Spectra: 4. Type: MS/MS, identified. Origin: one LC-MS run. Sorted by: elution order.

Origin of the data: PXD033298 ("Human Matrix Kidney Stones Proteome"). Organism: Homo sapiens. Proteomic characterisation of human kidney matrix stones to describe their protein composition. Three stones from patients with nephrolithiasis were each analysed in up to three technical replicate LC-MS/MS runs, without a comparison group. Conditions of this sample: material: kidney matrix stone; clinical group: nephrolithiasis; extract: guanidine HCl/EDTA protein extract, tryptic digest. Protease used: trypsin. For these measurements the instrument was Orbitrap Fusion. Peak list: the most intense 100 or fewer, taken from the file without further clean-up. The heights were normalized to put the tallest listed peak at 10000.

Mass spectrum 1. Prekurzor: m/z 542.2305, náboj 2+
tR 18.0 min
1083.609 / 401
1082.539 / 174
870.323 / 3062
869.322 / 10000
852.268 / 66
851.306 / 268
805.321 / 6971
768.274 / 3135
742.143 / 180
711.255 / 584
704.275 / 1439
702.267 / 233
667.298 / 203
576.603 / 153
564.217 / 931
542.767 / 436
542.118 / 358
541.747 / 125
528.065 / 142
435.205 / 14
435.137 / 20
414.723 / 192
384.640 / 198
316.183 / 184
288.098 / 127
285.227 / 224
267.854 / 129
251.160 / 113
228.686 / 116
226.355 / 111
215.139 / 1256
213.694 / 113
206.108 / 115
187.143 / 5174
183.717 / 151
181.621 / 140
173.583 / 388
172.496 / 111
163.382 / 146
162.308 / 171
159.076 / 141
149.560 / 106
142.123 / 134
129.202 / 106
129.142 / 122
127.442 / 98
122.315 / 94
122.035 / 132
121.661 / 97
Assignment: TITGM[+15.9949]C[+58.0055]NNR - 0.90
What each peak is: 564.217: y4 | 711.255: y5 | 768.274: y6 | 384.640: y6 2+ | 869.322: y7 | 215.139: b2 | 316.183: b3 | 704.275: y6-CH4SO | 805.321: y7-CH4SO | 851.306: y7-H2O | 187.143: a2 | 159.076: internal TG | 870.323: y7 isotope

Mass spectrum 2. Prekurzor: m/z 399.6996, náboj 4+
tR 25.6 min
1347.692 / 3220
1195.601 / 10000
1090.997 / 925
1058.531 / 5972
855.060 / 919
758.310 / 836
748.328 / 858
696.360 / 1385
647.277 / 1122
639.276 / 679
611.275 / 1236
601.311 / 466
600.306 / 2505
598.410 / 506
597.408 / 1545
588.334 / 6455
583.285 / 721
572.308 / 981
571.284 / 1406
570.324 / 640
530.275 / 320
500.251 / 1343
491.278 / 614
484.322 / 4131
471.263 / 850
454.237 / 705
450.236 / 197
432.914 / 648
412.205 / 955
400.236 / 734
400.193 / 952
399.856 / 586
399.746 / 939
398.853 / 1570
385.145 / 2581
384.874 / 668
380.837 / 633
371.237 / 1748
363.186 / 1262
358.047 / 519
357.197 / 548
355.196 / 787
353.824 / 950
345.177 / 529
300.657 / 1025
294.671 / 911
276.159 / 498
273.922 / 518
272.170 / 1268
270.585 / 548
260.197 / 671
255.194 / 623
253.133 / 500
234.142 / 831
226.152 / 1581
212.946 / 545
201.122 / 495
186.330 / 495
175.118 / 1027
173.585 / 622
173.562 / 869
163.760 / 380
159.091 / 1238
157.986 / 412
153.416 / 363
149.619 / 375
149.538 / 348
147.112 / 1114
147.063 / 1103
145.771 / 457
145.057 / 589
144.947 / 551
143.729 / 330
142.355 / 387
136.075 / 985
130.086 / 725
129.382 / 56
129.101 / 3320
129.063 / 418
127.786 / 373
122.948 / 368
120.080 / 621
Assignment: M[Oxidation]TLRDDM[Oxidation]IPKESK - 0.99
Formula: C65H114N18O24S2; Backbone bonds with an ion: 8 of 12; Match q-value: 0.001
What each peak is: 147.112: y1 | 234.142: y2 | 363.186: y3 | 491.278: y4 | 588.334: y5 | 294.671: y5 2+ | 412.205: y10 3+ | 1347.692: y11 | 748.328: b6 | 129.101: y1-H2O | 130.086: y1-NH3 | 345.177: y3-H2O | 173.585: y3-NH3 2+ | 570.324: y5-H2O | 355.196: internal PKE | 371.237: internal TLR

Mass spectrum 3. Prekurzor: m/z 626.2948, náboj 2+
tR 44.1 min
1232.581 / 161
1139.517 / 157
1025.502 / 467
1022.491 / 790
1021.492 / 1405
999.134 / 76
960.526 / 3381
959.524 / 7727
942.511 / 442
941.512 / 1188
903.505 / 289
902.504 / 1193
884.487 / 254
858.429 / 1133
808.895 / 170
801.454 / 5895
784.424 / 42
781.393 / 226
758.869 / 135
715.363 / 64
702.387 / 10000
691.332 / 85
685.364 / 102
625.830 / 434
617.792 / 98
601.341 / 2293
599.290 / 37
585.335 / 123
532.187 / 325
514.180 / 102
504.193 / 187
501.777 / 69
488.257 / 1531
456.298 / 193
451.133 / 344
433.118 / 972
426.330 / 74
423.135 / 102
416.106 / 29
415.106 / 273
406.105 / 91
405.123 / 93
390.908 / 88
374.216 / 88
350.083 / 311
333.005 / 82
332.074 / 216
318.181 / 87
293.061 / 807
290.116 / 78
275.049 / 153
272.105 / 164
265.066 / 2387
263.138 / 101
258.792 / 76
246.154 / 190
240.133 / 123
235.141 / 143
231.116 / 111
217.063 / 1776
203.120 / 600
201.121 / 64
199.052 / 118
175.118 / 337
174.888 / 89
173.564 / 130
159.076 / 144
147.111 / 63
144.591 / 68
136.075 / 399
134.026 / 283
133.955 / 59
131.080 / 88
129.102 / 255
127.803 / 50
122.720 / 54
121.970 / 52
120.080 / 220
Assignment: C[+58.0055]MGTVTLNQAR - 0.90
What each peak is: 175.118: y1 | 246.154: y2 | 374.216: y3 | 488.257: y4 | 601.341: y5 | 702.387: y6 | 801.454: y7 | 902.504: y8 | 959.524: y9 | 293.061: b2 | 350.083: b3 | 451.133: b4 | 685.364: y6-NH3 | 784.424: y7-NH3 | 884.487: y8-H2O | 941.512: y9-H2O | 275.049: b2-H2O | 332.074: b3-H2O | 433.118: b4-H2O | 532.187: b5-H2O | 134.026: a1 | 265.066: a2 | 423.135: a4 | 131.080: internal GT-CO | 159.076: internal GT | 201.121: internal TV | 272.105: internal MGT-H2O | 290.116: internal MGT | 903.505: y8 isotope | 942.511: y9-H2O isotope | 960.526: y9 isotope

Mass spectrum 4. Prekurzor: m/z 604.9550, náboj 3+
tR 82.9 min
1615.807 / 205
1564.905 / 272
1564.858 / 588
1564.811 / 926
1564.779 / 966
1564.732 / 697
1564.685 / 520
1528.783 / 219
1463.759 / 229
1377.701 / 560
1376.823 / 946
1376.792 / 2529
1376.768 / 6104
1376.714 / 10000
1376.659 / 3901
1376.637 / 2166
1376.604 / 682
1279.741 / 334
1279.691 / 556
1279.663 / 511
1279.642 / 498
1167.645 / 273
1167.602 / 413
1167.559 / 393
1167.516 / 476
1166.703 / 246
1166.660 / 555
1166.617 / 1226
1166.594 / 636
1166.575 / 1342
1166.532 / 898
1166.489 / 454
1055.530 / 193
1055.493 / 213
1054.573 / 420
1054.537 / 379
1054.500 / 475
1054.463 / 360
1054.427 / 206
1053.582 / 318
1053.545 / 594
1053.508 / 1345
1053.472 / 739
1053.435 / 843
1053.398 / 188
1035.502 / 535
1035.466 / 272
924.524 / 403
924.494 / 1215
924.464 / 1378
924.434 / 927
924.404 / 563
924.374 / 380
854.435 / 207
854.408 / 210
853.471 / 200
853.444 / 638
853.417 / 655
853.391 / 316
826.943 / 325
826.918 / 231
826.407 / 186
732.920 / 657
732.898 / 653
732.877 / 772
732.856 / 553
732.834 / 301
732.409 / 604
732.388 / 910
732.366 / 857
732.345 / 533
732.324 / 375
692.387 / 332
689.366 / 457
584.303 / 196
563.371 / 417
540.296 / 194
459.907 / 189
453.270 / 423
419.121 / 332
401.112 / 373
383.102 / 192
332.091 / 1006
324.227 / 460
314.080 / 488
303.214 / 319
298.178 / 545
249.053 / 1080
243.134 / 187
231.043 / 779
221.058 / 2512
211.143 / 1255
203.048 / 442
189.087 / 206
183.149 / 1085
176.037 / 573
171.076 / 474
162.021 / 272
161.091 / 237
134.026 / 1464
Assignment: C[+58.0055]STSPLLEAC[+58.0055]EFLRK - 0.90
What each peak is: 303.214: y2 | 563.371: y4 | 853.417: y6 | 924.464: y7 | 1053.508: y8 | 1166.594: y9 | 1279.663: y10 | 1376.714: y11 | 1463.759: y12 | 732.388: y12 2+ | 1564.811: y13 | 249.053: b2 | 1035.502: y8-H2O | 231.043: b2-H2O | 332.091: b3-H2O | 419.121: b4-H2O | 134.026: a1 | 221.058: a2 | 298.178: internal SPL | 324.227: internal PLL | 453.270: internal PLLE